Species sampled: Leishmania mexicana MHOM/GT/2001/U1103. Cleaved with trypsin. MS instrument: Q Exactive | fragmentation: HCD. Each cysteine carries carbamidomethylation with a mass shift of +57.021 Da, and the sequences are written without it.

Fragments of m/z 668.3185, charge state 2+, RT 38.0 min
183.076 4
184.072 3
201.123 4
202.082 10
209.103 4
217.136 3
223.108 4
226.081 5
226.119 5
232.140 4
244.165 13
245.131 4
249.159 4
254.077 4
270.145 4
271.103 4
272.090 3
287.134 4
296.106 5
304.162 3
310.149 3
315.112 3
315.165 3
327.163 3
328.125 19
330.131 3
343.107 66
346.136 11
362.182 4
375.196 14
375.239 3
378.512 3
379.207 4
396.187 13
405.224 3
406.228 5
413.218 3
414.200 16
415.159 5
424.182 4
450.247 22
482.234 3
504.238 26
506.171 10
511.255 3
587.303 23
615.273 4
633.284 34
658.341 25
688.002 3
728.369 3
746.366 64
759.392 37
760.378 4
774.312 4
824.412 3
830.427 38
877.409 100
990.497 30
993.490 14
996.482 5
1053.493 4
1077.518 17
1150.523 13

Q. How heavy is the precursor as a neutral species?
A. 1334.622 Da. Working: subtract the proton mass 1.00728 from the m/z, then multiply by 2.

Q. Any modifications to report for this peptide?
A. None.

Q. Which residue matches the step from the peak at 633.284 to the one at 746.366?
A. With a residue mass of 113.084, leucine or isoleucine (L/I) matches the gap of 113.082.

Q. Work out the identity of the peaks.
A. 304.16 is y(2) +ER | 375.20 is y(3) +A | 504.24 is y(4) +E | 633.28 is y(5) +E | 746.37 is y(6) +L | 877.41 is y(7) +M | 990.50 is y(8) +L | 1077.52 is y(9) +S | 346.14 is b(4) | 287.13 is y(2)-NH3 | 615.27 is y(5)-H2O | 728.37 is y(6)-H2O | 328.13 is b(4)-H2O | 184.07 is SN-H2O internal | 201.12 is SL internal | 202.08 is SN internal | 217.14 is LM-CO internal | 245.13 is LM internal | 315.17 is NSL internal | 330.13 is EEA internal

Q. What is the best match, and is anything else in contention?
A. GSNSLMLEEAER, probability 90%